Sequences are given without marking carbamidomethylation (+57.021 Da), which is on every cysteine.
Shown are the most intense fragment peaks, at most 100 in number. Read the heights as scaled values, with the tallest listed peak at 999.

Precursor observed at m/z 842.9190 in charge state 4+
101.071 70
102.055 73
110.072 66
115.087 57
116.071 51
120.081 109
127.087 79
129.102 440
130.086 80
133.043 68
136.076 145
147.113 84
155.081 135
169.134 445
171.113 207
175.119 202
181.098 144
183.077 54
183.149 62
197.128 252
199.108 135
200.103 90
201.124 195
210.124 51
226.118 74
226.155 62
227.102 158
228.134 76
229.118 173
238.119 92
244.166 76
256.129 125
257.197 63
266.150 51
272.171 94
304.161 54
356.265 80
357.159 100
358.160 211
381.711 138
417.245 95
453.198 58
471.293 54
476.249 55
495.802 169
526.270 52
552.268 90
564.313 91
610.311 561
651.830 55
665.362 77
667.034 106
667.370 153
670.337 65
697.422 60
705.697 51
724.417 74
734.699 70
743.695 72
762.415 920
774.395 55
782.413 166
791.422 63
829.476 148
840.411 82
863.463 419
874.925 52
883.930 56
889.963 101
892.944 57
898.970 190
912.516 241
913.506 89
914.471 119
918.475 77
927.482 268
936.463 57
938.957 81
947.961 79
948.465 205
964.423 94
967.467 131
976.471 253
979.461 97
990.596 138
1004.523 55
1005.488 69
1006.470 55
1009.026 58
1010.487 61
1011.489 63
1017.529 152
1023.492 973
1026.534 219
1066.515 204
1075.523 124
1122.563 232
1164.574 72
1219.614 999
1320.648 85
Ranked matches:
1. KKVSGTLDT[Phospho]PEKTVDSQGPTPVCTPTFLER (0.80)
2. KKVSGTLDTPEKT[Phospho]VDSQGPTPVCTPTFLER (0.15)
Source protein: MKI67 FHA domain-interacting nucleolar phosphoprotein (NIFK, Q9BYG3); Organism: Homo sapiens
Explained peaks (top candidate): 101.07 (immonium Q), 102.06 (immonium E), 120.08 (immonium F), 127.09 (internal GP-CO), 129.10 (b_2++), 133.04 (immonium C(cam)), 155.08 (internal GP), 169.13 (internal PV-CO), 171.11 (internal PT-CO), 175.12 (y_1), 181.10 (internal PT-H2O), 197.13 (internal PV), 199.11 (internal PT), 201.12 (b_6+++), 227.10 (internal PE), 229.12 (internal LD), 238.12 (internal GPT-H2O), 256.13 (internal GPT), 257.20 (b_2), 304.16 (y_2), 356.27 (b_3), 357.16 (internal PVC), 381.71 (y_6++), 417.25 (y_3), 564.31 (y_4), 610.31 (y_10++), 651.83 (y_11-H2O++), 665.36 (y_5), 670.34 (internal PEKTVD), 697.42 (b_7-NH3), 762.42 (y_6), 774.40 (b_14-NH3++), 791.42 (b_15-H3PO4++), 829.48 (b_8), 840.41 (b_15++), 863.46 (y_7), 874.93 (b_16-H2O++), 883.93 (b_16++), 898.97 (b_17-H3PO4++), 912.52 (b_9-H3PO4), 913.51 (b_9-H3PO4 iso1), 927.48 (b_18-H3PO4++), 938.96 (b_17-H2O++), 947.96 (b_17++), 967.47 (b_18-H2O++), 976.47 (b_18++), 1005.49 (y_8-H2O), 1006.47 (y_8-NH3), 1010.49 (b_9), 1011.49 (b_9 iso1), 1023.49 (y_8), 1026.53 (b_20-H3PO4++), 1066.52 (b_20-H2O++), 1075.52 (b_20++), 1122.56 (y_9), 1164.57 (b_22-H2O++), 1219.61 (y_10), 1320.65 (y_11)

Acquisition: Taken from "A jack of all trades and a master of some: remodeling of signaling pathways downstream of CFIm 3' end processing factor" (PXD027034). Sample from Homo sapiens. Sample conditions: material: cultured cells (cell line). The spectra were recorded on Q Exactive HF.